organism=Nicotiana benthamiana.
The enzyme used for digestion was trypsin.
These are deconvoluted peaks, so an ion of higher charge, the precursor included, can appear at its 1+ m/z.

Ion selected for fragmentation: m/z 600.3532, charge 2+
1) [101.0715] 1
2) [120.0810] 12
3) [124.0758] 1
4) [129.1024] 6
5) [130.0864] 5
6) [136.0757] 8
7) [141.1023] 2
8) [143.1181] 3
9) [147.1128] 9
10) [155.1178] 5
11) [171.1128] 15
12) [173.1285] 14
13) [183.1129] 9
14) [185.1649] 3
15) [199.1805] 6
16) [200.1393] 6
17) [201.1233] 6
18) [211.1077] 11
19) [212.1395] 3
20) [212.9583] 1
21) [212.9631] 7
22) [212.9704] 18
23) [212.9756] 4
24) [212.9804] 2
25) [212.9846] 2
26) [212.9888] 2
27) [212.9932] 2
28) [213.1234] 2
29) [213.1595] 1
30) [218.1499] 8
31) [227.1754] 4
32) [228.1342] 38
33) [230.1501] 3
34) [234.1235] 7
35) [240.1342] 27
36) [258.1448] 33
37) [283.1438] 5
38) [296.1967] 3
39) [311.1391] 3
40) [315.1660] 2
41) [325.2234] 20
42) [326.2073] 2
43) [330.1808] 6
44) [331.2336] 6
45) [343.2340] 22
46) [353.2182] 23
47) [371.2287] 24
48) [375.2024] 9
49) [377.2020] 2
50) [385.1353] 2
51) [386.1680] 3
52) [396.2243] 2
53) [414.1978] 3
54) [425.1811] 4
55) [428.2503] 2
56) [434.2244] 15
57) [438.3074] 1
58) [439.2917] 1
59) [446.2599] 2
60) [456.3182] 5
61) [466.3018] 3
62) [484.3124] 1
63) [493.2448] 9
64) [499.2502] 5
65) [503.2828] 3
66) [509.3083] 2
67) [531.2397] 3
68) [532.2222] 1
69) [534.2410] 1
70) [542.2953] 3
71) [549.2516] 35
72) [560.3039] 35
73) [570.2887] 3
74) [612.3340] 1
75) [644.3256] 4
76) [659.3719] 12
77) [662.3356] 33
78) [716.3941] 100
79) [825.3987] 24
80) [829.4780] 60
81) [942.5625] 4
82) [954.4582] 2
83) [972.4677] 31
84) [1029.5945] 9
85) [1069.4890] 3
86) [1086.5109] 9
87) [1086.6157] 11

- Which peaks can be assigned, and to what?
  129.1024 [y1-H2O], 130.0864 [y1-NH3], 143.1181 [a2], 147.1128 [y1], 171.1128 [b2], 199.1805 [internal II-CO], 200.1393 [y2-H2O], 201.1233 [y2-NH3], 218.1499 [y2], 227.1754 [internal II], 230.1501 [a3], 240.1342 [b3-H2O], 258.1448 [b3], 331.2336 [y3], 343.2340 [a4], 353.2182 [b4-H2O], 371.2287 [b4], 428.2503 [y4-H2O], 446.2599 [y4], 456.3182 [a5], 466.3018 [b5-H2O], 484.3124 [b5], 503.2828 [y5], 542.2953 [y6-H2O], 560.3039 [y6], 659.3719 [y7], 716.3941 [y8], 829.4780 [y9], 942.5625 [y10], 1029.5945 [y11], 1086.6157 [y12]

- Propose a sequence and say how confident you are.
  IGSIIGVGGDIAK, 99%